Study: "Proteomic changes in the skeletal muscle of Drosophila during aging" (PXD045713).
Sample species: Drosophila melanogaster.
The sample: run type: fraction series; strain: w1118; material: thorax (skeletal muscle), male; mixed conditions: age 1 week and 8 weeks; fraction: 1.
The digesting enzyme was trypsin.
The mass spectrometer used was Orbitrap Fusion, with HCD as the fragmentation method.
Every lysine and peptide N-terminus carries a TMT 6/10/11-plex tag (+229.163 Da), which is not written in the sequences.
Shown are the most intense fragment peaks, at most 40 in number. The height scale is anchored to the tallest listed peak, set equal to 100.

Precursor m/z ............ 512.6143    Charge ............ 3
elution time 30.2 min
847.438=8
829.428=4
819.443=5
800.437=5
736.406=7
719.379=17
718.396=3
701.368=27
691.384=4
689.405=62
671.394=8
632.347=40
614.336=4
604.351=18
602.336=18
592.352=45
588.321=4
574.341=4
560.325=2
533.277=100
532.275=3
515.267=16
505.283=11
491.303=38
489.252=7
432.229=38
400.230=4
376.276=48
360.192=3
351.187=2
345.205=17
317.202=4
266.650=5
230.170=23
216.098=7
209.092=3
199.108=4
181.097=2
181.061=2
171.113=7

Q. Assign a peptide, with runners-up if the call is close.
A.
  SDTVSQPTDK (confident, 99%)

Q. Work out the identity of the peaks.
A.
  533.277 b3
  689.405 y4
  376.276 y1
  592.352 y3
  632.347 b4
  432.229 b2
  491.303 y2
  701.368 b5-H2O
  230.170 tag ion
  604.351 a4
  719.379 b5
  345.205 y4²⁺
  515.267 b3-H2O
  505.283 a3
  671.394 y4-H2O
  847.438 b6
  171.113 int. PT-CO
  216.098 int. SQ
  819.443 a6
  800.437 y5-NH3
  574.341 y3-H2O
  614.336 b4-H2O
  317.202 b1
  829.428 b6-H2O
  400.230 y5-H2O²⁺
  691.384 a5
  199.108 int. PT
  181.097 int. PT-H2O